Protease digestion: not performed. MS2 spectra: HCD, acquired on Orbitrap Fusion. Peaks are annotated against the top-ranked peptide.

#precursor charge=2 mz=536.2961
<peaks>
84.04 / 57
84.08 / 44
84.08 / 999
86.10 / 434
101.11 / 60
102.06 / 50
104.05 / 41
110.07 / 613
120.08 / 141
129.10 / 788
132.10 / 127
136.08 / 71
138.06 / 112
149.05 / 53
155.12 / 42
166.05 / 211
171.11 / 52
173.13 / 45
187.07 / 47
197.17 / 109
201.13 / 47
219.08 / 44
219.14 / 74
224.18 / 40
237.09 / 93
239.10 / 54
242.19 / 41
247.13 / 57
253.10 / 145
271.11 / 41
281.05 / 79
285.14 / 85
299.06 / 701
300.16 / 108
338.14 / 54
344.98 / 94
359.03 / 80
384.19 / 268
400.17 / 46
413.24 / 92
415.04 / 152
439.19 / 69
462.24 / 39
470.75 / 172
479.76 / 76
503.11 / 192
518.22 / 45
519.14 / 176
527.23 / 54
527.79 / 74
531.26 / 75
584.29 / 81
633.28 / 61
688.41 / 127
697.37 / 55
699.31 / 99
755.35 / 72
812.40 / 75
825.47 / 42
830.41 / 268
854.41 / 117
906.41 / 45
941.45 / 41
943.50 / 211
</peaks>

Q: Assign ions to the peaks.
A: 132.10 -> y(1) +L, 247.13 -> y(2) +D, 384.19 -> y(3) +H, 531.26 -> y(4) +F, 830.41 -> y(7) +GEL, 943.50 -> y(8) +L, 242.19 -> b(2) +KL, 688.41 -> b(6), 825.47 -> b(7) +H, 413.24 -> b(7)++, 470.75 -> b(8)++ +D, 812.40 -> y(7)-H2O, 224.18 -> b(2)-H2O, 462.24 -> b(8)-NH3++, 101.11 -> a(1), 527.79 -> parent-NH3++, 300.16 -> int. LGE, 400.17 -> int. FHD, 84.04 -> imm E-H2O, 84.08 -> imm K-NH3, 86.10 -> imm L/I, 102.06 -> imm E, 110.07 -> imm H, 120.08 -> imm F

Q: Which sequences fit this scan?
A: KLGELFHDL [confident, 99%]

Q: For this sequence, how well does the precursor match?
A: Error +1.5 ppm vs. calculated m/z 536.2953.

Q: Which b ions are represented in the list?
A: b2, b6, b7 and b8.